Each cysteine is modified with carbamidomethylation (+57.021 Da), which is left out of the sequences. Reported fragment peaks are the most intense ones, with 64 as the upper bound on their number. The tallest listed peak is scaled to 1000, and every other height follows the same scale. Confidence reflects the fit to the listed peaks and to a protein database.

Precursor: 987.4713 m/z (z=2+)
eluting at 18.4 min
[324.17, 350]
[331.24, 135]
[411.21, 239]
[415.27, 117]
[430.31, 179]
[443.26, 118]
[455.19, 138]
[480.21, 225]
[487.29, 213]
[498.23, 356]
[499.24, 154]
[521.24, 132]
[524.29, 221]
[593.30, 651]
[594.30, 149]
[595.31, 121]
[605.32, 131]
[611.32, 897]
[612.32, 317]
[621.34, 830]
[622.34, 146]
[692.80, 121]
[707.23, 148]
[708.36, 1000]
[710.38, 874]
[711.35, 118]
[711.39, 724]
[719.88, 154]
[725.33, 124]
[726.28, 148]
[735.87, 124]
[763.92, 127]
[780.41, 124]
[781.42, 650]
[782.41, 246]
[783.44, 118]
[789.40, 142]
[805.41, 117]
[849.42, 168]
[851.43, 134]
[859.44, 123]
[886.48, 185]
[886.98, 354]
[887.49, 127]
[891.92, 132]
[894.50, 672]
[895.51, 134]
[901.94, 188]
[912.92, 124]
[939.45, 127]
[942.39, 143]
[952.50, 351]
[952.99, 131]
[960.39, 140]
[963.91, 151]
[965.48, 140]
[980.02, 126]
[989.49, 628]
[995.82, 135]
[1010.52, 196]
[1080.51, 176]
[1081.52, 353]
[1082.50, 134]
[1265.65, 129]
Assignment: AHDSSIVAIDWASPEYGR 0.99
Modifications: none
Matched intensity: 52%
Cleavages seen: 11 of 17
Species: Saccharomyces cerevisiae
Measured neutral mass: 1972.928 Da
Peak identities: 524.29 = y4 | 621.34 = y5 | 708.36 = y6 | 965.48 = y8 | 1080.51 = y9 | 324.17 = b3 | 411.21 = b4 | 498.23 = b5 | 611.32 = b6 | 710.38 = b7 | 781.42 = b8 | 894.50 = b9 | 480.21 = b5-H2O | 593.30 = b6-H2O | 499.24 = b5 isotope | 594.30 = b6-H2O isotope | 612.32 = b6 isotope | 622.34 = y5 isotope | 711.35 = b7 isotope | 782.41 = b8 isotope | 895.51 = b9 isotope

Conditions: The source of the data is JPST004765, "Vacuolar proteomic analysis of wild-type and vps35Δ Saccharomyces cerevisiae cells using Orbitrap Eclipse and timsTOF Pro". The sample comes from Saccharomyces cerevisiae. Sample details: strain: BY4741; material: isolated vacuoles; genotype: vps35 deletion; time: stationary phase. The protease here was trypsin. Fragment masses are of low resolution, good to about 0.5 m/z.